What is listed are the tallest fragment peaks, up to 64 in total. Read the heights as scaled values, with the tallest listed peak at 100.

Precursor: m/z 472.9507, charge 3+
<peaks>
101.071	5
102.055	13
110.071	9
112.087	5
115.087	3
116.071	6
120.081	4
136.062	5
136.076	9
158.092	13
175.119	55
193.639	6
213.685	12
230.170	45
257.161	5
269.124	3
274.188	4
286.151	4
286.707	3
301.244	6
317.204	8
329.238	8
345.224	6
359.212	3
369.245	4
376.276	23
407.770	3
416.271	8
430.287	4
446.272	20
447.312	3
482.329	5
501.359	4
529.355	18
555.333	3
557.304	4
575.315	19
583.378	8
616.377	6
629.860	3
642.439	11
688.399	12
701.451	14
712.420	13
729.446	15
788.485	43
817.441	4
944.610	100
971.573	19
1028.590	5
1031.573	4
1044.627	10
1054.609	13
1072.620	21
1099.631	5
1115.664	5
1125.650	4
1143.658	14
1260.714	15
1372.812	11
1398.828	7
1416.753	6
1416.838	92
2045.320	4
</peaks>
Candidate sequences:
#1 (tmt)-RLTELETAVR, probability 0.99
Modifications: a TMT 6/10/11-plex tag on the N-terminus
Chemical formula: C58[13C]4H110N17[15N]O19
Mass error: +0.2 ppm
Intensity explained: 54%
Bond coverage: 8 of 9
From protein: Dynactin subunit 2 (DCTN2, Q13561)
Protein positions: 230-239
Neutral mass: 1415.830 Da
Residues the ladder does not order: L2-T3
Peak assignments:
<peaks>
101.071	5 none
102.055	13 immonium E
110.071	9 none
112.087	5 immonium R-NH3
115.087	3 none
116.071	6 none
120.081	4 none
136.062	5 none
136.076	9 none
158.092	13 y1-NH3
175.119	55 y1
193.639	6 b1++
213.685	12 none
230.170	45 cleaved tag
257.161	5 y2-NH3
269.124	3 none
274.188	4 y2
286.151	4 none
286.707	3 none
301.244	6 none
317.204	8 none
329.238	8 none
345.224	6 y3
359.212	3 none
369.245	4 none
376.276	23 none
407.770	3 none
416.271	8 none
430.287	4 none
446.272	20 y4
447.312	3 none
482.329	5 b2-NH3
501.359	4 none
529.355	18 none
555.333	3 none
557.304	4 y5-H2O
575.315	19 y5
583.378	8 b3-NH3
616.377	6 none
629.860	3 none
642.439	11 none
688.399	12 y6
701.451	14 a4
712.420	13 b4-NH3
729.446	15 b4
788.485	43 none
817.441	4 y7
944.610	100 none
971.573	19 b6
1028.590	5 none
1031.573	4 y9
1044.627	10 a7
1054.609	13 b7-H2O
1072.620	21 b7
1099.631	5 none
1115.664	5 a8
1125.650	4 b8-H2O
1143.658	14 b8
1260.714	15 none
1372.812	11 none
1398.828	7 none
1416.753	6 none
1416.838	92 parent
2045.320	4 none
</peaks>

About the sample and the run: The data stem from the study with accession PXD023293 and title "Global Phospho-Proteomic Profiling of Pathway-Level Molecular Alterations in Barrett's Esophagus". The sample originates from Homo sapiens. The sample: material: esophageal biopsy; multiplexed: Barrett's esophagus, paired adjacent normal and non-Barrett's control biopsies. The proteins had been digested by trypsin. For these measurements the instrument was Q Exactive HF-X. Charge deconvolution was applied to those fragments whose charge was readable.